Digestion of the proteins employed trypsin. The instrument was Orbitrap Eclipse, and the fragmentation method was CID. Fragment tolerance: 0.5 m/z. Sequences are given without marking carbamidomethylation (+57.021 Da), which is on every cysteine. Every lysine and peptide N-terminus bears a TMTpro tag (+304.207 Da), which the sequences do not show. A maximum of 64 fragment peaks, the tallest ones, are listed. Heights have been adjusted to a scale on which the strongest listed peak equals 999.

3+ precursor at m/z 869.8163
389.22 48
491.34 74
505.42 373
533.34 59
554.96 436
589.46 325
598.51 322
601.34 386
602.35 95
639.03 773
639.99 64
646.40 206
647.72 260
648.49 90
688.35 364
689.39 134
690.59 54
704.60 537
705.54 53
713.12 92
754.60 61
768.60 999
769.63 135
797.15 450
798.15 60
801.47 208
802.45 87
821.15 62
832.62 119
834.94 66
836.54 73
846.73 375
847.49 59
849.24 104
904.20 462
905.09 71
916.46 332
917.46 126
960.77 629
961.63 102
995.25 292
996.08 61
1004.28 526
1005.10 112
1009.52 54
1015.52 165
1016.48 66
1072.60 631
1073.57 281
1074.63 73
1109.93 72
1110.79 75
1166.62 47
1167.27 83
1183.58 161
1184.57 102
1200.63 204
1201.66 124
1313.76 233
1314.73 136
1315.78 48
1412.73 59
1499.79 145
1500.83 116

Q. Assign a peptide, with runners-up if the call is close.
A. EVLPEHVSVLQGVDLSPDITR
Assignment confidence: almost certain

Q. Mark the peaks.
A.
- y3, 389.22
- y5, 601.34
- y6, 688.35
- y7, 801.47
- y8, 916.46
- y9, 1015.52
- y10, 1072.60
- y11, 1200.63
- y12, 1313.76
- y13, 1412.73
- y14, 1499.79
- b2, 533.34
- b3, 646.40
- b6, 1009.52
- b7++, 554.96
- b8++, 598.51
- b10++, 704.60
- b11++, 768.60
- b12++, 797.15
- b13++, 846.73
- b14++, 904.20
- b15++, 960.77
- b16++, 1004.28
- b19++, 1166.62
- y11-NH3, 1183.58
- b16-H2O++, 995.25
- a2 or b6++, 505.42
- y5 13C, 602.35
- y6 13C, 689.39
- y7 13C, 802.45
- y8 13C, 917.46
- y9 13C, 1016.48
- y10 13C, 1073.57
- y11-NH3 13C, 1184.57
- y11 13C, 1201.66
- y12 13C, 1314.73
- y14 13C, 1500.83

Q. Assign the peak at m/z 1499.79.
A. m/z 1499.79, ion y14, the last 14 residues (SVLQGVDLSPDITR), charge 1+.

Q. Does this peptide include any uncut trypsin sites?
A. It has none.

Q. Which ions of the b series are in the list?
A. b2, b3, b6, b7, b8, b10, b11, b12, b13, b14, b15, b16 and b19.

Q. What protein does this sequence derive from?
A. EPM2A-interacting protein 1 (EPM2AIP1, Q7L775), residues 131 to 151.